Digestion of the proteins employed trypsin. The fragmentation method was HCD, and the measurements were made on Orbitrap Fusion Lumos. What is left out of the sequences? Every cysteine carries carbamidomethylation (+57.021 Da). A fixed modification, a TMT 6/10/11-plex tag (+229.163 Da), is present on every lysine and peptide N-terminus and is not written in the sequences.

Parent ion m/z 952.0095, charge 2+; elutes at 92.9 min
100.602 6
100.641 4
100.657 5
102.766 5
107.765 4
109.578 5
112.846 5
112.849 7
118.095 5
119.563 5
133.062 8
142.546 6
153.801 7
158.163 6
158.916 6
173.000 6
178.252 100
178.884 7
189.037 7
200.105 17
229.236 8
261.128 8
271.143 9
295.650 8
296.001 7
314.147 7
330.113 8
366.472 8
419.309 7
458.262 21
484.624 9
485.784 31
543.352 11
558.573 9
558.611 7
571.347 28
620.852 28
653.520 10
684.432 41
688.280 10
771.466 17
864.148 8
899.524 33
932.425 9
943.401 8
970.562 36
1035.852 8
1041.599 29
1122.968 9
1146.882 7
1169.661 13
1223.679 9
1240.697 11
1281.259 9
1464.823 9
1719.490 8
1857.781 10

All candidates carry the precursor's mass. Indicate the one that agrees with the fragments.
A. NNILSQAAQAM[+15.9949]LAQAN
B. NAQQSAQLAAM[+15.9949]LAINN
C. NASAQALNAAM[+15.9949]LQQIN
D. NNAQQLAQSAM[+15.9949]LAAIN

Option A, NNILSQAAQAM[+15.9949]LAQAN. Matched ions (b and y): 10 for A, 1 for B, 1 for C and 2 for D.

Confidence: 99%
Peaks accounted for:
b(4): 684.432
b(7): 970.562
b(6): 899.524
b(8): 1041.599
b(3): 571.347
b(2): 458.262
b(5): 771.466
b(9): 1169.661
b(10): 1240.697
a(3): 543.352
b(10)-NH3: 1223.679
internal QAA: 271.143
y(1): 133.062
y(3)-H2O: 314.147